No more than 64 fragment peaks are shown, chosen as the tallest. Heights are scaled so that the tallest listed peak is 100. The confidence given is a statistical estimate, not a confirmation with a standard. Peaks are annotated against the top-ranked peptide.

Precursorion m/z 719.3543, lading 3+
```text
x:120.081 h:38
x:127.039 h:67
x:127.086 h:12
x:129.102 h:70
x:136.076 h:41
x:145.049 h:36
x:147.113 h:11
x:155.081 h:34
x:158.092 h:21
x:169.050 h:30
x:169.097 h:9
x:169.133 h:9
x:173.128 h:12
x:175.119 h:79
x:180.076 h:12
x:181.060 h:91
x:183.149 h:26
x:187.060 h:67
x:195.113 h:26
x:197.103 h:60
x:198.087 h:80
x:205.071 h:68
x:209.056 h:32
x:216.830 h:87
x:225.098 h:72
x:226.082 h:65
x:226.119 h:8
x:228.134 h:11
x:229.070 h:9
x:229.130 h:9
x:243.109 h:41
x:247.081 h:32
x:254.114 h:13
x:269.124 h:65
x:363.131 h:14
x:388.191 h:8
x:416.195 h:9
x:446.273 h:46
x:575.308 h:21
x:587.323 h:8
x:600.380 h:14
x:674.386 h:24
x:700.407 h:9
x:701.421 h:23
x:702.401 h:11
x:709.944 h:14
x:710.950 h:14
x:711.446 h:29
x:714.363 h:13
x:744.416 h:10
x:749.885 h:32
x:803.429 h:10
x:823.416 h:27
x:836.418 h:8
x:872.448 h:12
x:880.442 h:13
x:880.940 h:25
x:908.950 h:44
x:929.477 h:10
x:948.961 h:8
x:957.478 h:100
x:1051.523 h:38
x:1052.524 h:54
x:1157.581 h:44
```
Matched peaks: imm. F 120.08, y1-NH3+ 158.09, y1+ 175.12, b2-H2O+ 225.10, b2-NH3+ 226.08, y2-NH3+ 229.13, b2+ 243.11, NPG internal 269.12, PGNF internal 416.20, y4+ 446.27, y6+ 674.39, y12++ 714.36, y13++ 749.89, y7+ 803.43, y14++ 823.42, y15++ 880.44, y15++ iso1 880.94, y16++ 908.95, y17-NH3++ 948.96, y17++ 957.48, y10+ 1157.58
Likeliest peptide: QNPGNFANRPQEEVESIAR
Reliability: confident, 99%
Share of listed intensity explained: 39% | Bonds covered: 11 of 18 | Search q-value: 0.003 | Protein match: Conidiation-specific protein (Con-10), putative (AFUA_6G03210, Q4WD20) | Cleavage: one end was not made by the enzyme | Residues the ladder does not order: Q1-N2, N8-R9, P10-E12, V14-E15, S16-A18

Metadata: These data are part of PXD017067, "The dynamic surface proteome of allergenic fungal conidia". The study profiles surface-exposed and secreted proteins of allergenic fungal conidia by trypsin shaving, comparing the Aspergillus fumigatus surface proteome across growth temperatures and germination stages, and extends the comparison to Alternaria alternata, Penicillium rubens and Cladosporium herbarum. The sample: organism: Aspergillus fumigatus; strain: CEA17; genotype: wild type. Proteolytic enzyme: trypsin. Acquisition: HCD on Q Exactive.